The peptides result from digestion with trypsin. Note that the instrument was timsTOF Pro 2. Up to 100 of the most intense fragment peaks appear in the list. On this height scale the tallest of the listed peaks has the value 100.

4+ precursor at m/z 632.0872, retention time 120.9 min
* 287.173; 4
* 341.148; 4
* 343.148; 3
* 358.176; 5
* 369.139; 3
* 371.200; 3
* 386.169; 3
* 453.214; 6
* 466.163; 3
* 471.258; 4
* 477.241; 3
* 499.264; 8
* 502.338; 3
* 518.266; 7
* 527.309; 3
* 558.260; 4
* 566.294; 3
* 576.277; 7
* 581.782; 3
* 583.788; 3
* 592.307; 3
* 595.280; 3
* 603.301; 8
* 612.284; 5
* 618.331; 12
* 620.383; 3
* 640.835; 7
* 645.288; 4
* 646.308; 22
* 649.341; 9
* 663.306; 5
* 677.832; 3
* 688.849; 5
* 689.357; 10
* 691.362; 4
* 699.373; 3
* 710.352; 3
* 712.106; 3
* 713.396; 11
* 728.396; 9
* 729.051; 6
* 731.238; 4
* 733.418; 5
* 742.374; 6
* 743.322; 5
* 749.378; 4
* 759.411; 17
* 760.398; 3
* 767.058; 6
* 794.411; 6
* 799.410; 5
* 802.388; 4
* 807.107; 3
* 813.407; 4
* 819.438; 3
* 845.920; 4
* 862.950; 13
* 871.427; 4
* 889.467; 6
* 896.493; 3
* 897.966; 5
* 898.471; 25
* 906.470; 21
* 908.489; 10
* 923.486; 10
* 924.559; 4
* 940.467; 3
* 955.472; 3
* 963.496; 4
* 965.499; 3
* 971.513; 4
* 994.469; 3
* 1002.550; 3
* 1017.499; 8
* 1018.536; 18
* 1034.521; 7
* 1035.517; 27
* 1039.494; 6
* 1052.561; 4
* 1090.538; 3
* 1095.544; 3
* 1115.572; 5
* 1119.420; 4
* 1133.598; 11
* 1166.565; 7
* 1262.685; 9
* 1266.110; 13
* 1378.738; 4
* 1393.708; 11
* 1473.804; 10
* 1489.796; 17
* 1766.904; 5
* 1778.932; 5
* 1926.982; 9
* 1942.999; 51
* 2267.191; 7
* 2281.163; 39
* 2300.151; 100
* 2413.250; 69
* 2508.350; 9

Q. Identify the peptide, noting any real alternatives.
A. LLNNKFASFIDKVQ(deam)FLEQQNK
Confidence in the match: 0.85
Runners-up: LLN(deam)NKFASFIDKVQFLEQQNK (0.05); LLNN(deam)KFASFIDKVQFLEQQNK (0.05)

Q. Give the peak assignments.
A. 371.200 -> y6-H2O++; 386.169 -> EQQ internal; 453.214 -> FASF internal; 499.264 -> y4-H2O+; 518.266 -> y8++; 646.308 -> y5+; 689.357 -> y11++; 713.396 -> b6-NH3+; 729.051 -> y18+++; 742.374 -> y6-NH3+; 759.411 -> y6+; 767.058 -> y19+++; 819.438 -> y13++; 862.950 -> y14++; 889.467 -> y15-H2O++; 898.471 -> y15++; 906.470 -> y7+; 963.496 -> y16-NH3++; 1017.499 -> y8-H2O+; 1018.536 -> b9-NH3+; 1035.517 -> y8+; 1262.685 -> y10+; 1473.804 -> b13-NH3+; 1942.999 -> y16+; 2281.163 -> y19-H2O+

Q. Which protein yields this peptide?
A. Keratin, type II cytoskeletal 4 (KRT4, P19013), residues 143 to 163.

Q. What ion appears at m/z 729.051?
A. That's y18+++ at m/z 729.051, in other words the last 18 residues (NKFASFIDKVQFLEQQNK), charge 3+.

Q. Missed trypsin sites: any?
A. 2 missed, following K5 and K12.